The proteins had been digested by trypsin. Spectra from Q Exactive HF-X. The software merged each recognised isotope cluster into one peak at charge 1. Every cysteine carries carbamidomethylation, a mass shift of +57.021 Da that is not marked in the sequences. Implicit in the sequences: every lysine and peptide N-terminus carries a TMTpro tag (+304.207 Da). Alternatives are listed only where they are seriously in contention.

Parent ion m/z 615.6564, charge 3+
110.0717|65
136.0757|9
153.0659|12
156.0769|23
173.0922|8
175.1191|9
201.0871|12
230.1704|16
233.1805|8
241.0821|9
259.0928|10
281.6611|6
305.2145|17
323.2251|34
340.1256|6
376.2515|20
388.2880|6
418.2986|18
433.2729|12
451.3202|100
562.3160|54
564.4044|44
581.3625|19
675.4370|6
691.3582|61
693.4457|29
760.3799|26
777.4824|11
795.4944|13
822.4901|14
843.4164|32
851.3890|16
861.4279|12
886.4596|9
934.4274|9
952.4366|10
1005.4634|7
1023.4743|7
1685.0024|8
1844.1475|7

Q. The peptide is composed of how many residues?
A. 11 residues in total.

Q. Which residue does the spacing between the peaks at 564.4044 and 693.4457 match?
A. Gap: 129.0413 | Match: glutamate (E) | Residue mass: 129.0426

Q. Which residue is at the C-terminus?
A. K, that is, lysine.

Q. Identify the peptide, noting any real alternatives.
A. {"AGEECTAEEIK": "very strong"}

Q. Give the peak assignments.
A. internal TA (173.0922), internal AE (201.0871), internal EE-H2O (241.0821), internal EE (259.0928), tag ion (305.2145), b1 (376.2515), b2 (433.2729), y1 (451.3202), b3 (562.3160), y2 (564.4044), y3-H2O (675.4370), b4 (691.3582), y3 (693.4457), y4 (822.4901), b5 (851.3890), b6-H2O (934.4274), b6 (952.4366), b7-H2O (1005.4634), b7 (1023.4743)